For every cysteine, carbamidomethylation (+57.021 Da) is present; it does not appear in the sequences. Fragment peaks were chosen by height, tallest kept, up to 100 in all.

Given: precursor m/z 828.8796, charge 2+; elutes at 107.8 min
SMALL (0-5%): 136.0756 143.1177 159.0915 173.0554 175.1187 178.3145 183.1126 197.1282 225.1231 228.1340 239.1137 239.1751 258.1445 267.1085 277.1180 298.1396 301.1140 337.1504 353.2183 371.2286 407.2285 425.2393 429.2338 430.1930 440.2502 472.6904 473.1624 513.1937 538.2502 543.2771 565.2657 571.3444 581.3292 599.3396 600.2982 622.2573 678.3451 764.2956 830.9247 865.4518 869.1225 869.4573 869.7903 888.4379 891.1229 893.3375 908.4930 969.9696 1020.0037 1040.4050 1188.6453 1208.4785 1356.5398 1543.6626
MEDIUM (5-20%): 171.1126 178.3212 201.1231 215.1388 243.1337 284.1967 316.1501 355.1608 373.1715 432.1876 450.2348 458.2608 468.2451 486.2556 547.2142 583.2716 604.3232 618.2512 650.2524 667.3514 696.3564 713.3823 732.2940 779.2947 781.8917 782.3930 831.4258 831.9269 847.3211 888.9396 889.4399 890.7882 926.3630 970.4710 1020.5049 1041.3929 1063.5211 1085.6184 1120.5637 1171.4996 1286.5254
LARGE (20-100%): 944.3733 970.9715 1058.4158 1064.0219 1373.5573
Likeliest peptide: LGISDLNPDNADHEF
Confidence: firm
Also possible: nothing close
Formula: C71H105N19O27
Theoretical neutral mass: 1655.7427 Da
Precursor mass error: +1.2 ppm
Share of listed intensity explained: 52%
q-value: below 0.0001
Measured neutral mass: 1655.745 Da
Annotation: y3 (432.19), y4 (547.21), y5 (618.25), y6 (732.29), y7 (847.32), y8 (944.37), y8(2+) (472.69), y9 (1058.42), y10 (1171.50), y11 (1286.53), y12 (1373.56), y14 (1543.66), b2 (171.11), b3 (284.20), b4 (371.23), b5 (486.26), b6 (599.34), b7 (713.38), y2-H2O (277.12), y8-H2O (926.36), y9-H2O (1040.41), y9-NH3 (1041.39), y12-NH3 (1356.54), b4-H2O (353.22), b5-H2O (468.25), b6-H2O (581.33), b7-NH3 (696.36), a2 (143.12), a5 (458.26), a6 (571.34), int(IS-H2O) (183.11), int(IS) (201.12), int(LN) (228.13), int(HE-CO) (239.11), int(GIS) (258.14), int(HE) (267.11), int(ISD-H2O) (298.14), int(DNA) (301.11), int(ISD) (316.15), int(GISD) (373.17), int(ISDL) (429.23), int(SDLN) (430.19), int(PDNAD) (513.19), int(PDNADH) (650.25)

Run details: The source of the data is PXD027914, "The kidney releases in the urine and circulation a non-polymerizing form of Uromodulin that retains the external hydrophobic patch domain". Recorded for this sample: organism: Homo sapiens; method: Orbitrap Fusion Lumos, trypsin digest, EThcD. Digested with trypsin. Fragmentation was done with HCD.